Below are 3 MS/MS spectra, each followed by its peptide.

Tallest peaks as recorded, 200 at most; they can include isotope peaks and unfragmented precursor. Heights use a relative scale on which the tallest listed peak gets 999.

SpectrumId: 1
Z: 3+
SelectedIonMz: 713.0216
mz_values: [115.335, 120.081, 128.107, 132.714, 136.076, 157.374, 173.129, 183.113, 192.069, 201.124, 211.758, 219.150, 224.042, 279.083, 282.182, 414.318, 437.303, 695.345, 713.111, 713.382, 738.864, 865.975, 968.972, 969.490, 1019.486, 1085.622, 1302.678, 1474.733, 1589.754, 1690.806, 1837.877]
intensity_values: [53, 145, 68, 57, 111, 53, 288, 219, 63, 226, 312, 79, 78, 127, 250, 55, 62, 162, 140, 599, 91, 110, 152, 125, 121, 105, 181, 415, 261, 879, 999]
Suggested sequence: VTVFTDGDGGTSREQEAIVR (good, 90%)
Explained intensity: 63% | Taxon: Bacillus subtilis
Ions assigned:
1837.877,y17
1690.806,y16
1474.733,y14
173.129,a2
1589.754,y15
282.182,b3-18
201.124,b2
183.113,b2-18
1302.678,y12
968.972,y18^2+
120.081,immonium F
1019.486,y19^2+

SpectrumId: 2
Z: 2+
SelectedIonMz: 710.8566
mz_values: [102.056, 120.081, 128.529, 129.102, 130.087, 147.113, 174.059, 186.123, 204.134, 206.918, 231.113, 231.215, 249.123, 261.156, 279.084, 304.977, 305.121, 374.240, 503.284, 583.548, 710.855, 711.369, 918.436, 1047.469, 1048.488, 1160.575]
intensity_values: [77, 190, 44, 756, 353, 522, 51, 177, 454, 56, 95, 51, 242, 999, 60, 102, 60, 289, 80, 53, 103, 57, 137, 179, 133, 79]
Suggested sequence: EFDQRLEELGGK (good, 90%)
Explained intensity: 86% | Taxon: Bacillus subtilis
Ions assigned:
261.156,y3
129.102,y1-18
147.113,y1
204.134,y2
130.087,y1-17
374.240,y4
249.123,a2
120.081,immonium F
1047.469,b8
186.123,y2-18
918.436,b7
710.855,parent^2+
503.284,y5
1160.575,b9
102.056,a1

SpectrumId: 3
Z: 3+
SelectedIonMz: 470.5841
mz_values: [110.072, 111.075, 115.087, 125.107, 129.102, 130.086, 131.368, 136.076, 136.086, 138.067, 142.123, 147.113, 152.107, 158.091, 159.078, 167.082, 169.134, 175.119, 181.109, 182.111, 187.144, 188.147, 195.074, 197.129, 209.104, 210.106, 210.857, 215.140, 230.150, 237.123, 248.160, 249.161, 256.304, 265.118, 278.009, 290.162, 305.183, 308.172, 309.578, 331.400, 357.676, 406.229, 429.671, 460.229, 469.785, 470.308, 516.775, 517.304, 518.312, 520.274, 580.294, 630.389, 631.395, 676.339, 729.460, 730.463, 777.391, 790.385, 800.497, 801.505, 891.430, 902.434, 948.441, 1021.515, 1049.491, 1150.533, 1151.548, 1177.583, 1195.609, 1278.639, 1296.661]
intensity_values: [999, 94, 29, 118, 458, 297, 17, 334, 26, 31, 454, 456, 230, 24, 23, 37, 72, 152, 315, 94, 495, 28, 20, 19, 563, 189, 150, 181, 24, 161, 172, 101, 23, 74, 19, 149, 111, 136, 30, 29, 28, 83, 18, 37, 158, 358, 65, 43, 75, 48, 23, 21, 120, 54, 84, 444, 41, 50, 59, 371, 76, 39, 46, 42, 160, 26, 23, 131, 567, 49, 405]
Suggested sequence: LTYIRNENTGTK (firm, 99%)
Explained intensity: 36% | Taxon: Bacillus subtilis
Ions assigned:
1195.609,y10
187.144,a2
129.102,y1-18
147.113,y1
1296.661,y11
136.076,immonium Y
130.086,y1-17
215.140,b2
248.160,y2
305.183,y3
406.229,y4
516.775,y9^2+
1278.639,y11-18
520.274,y5
902.434,y8-17
460.229,y8^2+
188.147,a2 M+1
230.150,y2-18
197.129,b2-18

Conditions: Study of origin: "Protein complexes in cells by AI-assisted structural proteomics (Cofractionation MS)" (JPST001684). Organism: Bacillus subtilis subsp. subtilis str. 168. Peptides were generated by digestion with trypsin. Instrument used: Q Exactive.